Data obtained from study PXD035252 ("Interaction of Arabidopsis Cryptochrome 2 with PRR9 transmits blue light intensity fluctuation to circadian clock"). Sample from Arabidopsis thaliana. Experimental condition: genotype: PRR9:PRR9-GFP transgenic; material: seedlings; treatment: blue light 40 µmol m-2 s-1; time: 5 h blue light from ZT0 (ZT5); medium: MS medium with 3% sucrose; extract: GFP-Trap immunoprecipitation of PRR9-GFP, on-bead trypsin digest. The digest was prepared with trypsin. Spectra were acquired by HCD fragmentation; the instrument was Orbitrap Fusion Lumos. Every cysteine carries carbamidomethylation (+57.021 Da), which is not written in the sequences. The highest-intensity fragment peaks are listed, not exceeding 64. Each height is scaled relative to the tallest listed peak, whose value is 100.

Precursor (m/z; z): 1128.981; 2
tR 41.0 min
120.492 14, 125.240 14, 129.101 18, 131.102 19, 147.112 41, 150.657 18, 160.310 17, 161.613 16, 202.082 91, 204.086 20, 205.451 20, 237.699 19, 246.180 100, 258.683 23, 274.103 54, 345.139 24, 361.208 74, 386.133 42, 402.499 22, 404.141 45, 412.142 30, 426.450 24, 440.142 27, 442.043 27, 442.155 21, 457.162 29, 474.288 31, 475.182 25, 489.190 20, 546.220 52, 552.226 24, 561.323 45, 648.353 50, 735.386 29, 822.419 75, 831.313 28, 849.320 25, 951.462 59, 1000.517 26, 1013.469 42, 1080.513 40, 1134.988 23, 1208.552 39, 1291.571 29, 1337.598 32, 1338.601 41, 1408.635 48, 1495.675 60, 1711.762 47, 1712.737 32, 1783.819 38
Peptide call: SNSDAASESAEQEESSSSIDVK (confidence 99%)
Chemical formula: C87H141N25O45
Calculated mass: 2255.9513 Da
Bond coverage: 18 of 21
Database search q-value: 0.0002
Precursor neutral mass: 2255.947 Da
Order not fixed by the main ion series: S1-N2, S3-D4, S7-E8
Peak identities:
mz,ion
129.101,y1-H2O
147.112,y1
202.082,b2
246.180,y2
274.103,internal SDA
345.139,internal SDAA
361.208,y3
386.133,b4-H2O
404.141,b4
457.162,b5-H2O
474.288,y4
475.182,b5
546.220,b6
561.323,y5
648.353,y6
735.386,y7
822.419,y8
831.313,b9-H2O
849.320,b9
951.462,y9
1080.513,y10
1208.552,y11
1337.598,y12
1338.601,y12+i
1408.635,y13
1495.675,y14
1711.762,y16